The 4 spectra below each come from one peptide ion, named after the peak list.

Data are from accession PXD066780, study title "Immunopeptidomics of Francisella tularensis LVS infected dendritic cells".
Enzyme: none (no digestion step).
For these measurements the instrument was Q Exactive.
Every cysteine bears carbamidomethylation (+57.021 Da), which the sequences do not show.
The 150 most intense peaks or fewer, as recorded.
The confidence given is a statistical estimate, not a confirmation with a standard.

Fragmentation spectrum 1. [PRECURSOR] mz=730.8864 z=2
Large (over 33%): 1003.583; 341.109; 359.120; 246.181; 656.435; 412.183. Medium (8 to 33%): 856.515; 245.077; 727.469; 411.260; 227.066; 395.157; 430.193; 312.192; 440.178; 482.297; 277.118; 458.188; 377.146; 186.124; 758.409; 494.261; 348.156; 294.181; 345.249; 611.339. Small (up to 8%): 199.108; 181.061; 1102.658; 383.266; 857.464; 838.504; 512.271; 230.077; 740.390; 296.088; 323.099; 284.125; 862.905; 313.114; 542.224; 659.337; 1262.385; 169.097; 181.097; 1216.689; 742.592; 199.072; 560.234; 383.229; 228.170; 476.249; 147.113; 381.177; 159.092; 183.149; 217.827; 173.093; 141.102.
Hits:
  EDNVFEAPTLVKV (99%)
Theoretical neutral mass: 1459.7559 Da
Explained intensity: 71%
Bonds covered: 8 of 12
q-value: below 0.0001
Labelled peaks: y9+ at 1003.583, b3-H2O+ at 341.109, b3+ at 359.120, y2+ at 246.181, y6+ at 656.435, y8+ at 856.515, b2+ at 245.077, y7+ at 727.469, internal PTLV at 411.260, b2-H2O+ at 227.066, a4+ at 430.193, internal PTL at 312.192, b4-H2O+ at 440.178, internal FE at 277.118, b4+ at 458.188, internal FEA at 348.156, internal PTL-H2O at 294.181, y3+ at 345.249, internal PT at 199.108, y10+ at 1102.658, y8-H2O+ at 838.504, internal DN at 230.077, internal AP at 169.097, internal PT-H2O at 181.097, y11+ at 1216.689, internal APTL at 383.229, y2-H2O+ at 228.170, internal AP-CO at 141.102

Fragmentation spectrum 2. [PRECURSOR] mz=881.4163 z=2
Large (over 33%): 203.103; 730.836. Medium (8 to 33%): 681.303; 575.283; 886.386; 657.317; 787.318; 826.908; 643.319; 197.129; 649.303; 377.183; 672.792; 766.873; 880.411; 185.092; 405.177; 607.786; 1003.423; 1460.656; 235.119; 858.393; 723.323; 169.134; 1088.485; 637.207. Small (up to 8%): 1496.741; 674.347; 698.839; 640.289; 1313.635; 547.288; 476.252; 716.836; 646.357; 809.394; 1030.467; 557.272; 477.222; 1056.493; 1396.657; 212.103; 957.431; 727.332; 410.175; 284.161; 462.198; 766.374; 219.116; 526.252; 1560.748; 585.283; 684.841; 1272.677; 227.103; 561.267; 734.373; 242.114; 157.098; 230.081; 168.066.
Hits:
  VPSGYGLPHQNYM(ox)VPS (90%)
Theoretical neutral mass: 1760.8192 Da
Explained intensity: 49%
Bonds covered: 7 of 15
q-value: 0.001
Labelled peaks: y2+ at 203.103, b13++ at 730.836, internal PSGYGL at 575.283, b12++ at 657.317, internal PHQNYM(ox) at 787.318, b2+ at 197.129, y2-H2O+ at 185.092, internal PSGY at 405.177, b13+ at 1460.656, a2+ at 169.134, y9+ at 1088.485, b7+ at 674.347, internal PHQNY at 640.289, b12+ at 1313.635, a7+ at 646.357, internal PHQN at 477.222, b13-CH4SO+ at 1396.657, internal YM(ox)V at 410.175, b3+ at 284.161, internal PSGYG at 462.198, b6+ at 561.267, internal PSG at 242.114

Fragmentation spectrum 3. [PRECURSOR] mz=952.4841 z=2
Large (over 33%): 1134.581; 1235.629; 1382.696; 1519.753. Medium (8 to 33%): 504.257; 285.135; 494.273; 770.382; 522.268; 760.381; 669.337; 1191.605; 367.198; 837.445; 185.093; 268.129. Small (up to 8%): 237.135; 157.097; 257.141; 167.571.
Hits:
  SPTVHFTPAEISRSVFE (90%)
Theoretical neutral mass: 1902.9476 Da
Explained intensity: 98%
Bonds covered: 6 of 16
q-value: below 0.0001
Labelled peaks: y10+ at 1134.581, y11+ at 1235.629, y12+ at 1382.696, y13+ at 1519.753, b5-H2O+ at 504.257, internal HF at 285.135, a5+ at 494.273, b7+ at 770.382, b5+ at 522.268, y13++ at 760.381, b6+ at 669.337, b4-H2O+ at 367.198, y7+ at 837.445, b2+ at 185.093, b3-H2O+ at 268.129, internal VH at 237.135, a2+ at 157.097, internal HF-CO at 257.141

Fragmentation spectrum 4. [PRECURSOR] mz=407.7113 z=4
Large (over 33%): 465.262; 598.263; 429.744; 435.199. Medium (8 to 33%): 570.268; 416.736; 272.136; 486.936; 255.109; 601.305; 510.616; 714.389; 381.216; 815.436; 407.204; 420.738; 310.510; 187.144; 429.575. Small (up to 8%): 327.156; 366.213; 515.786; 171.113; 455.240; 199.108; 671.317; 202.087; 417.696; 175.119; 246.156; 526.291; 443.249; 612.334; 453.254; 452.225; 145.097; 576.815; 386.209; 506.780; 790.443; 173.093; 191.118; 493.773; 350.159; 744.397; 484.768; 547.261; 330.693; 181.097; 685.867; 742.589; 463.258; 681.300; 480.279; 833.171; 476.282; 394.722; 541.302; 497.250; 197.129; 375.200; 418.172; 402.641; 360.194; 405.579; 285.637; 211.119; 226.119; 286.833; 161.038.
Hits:
  DRYYTPTISRERA (99%)
Theoretical neutral mass: 1626.8114 Da
Explained intensity: 60%
Bonds covered: 8 of 12
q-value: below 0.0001
Labelled peaks: y8++ at 465.262, b4+ at 598.263, b3+ at 435.199, a4+ at 570.268, y7++ at 416.736, b2+ at 272.136, b2-NH3+ at 255.109, y5-NH3+ at 601.305, y6-NH3+ at 714.389, y7-NH3+ at 815.436, y8+++ at 310.510, y6++ at 366.213, y9++ at 515.786, internal TP-CO at 171.113, internal TP at 199.108, y2+ at 246.156, y9-H2O++ at 506.780, b5++ at 350.159, internal TP-H2O at 181.097, b5-H2O+ at 681.300, y3+ at 375.200, b3-NH3+ at 418.172